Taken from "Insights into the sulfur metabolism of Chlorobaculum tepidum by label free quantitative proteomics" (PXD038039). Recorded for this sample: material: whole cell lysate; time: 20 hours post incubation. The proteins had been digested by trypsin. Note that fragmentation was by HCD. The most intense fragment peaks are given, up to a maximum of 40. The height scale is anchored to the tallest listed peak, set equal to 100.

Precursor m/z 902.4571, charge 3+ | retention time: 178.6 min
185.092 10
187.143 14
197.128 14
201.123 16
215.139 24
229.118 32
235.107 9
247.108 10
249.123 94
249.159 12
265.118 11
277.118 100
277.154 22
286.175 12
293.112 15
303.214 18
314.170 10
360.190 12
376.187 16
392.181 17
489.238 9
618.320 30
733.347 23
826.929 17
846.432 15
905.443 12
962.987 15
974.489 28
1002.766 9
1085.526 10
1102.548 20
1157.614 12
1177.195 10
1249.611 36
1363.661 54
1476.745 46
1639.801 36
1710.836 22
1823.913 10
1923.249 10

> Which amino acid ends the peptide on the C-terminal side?
Residue: lysine (K).

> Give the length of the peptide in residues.
22 residues long.

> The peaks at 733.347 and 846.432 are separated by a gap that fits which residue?
gap=113.085; residue=leucine or isoleucine (L/I); residue mass=113.084

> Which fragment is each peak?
{"b2": 277.118, "a2": 249.123, "y11": 1363.661, "y12": 1476.745, "y10": 1249.611, "y13": 1639.801, "int(EV)": 229.118, "y5": 618.320, "y8": 974.489, "int(LT)": 215.139, "y6": 733.347, "y14": 1710.836, "int(YL)": 277.154, "y9": 1102.548, "y2": 303.214, "int(VEY)": 392.181, "b3": 376.187, "int(EV-CO)": 201.123, "y16(2+)": 962.987, "y7": 846.432, "int(EY)": 293.112, "int(LT-CO)": 187.143, "int(LT-H2O)": 197.128, "int(YL-CO)": 249.159, "int(TLA)": 286.175, "int(EY-CO)": 265.118, "y9-NH3": 1085.526, "y15": 1823.913, "int(AY)": 235.107}

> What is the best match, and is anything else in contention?
FEVEYLTLAYLNFQQLDEADRK
Posterior probability: 0.99

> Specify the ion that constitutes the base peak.
m/z 277.118 is labelled b2, which refers to the first 2 residues (FE), charge 1+.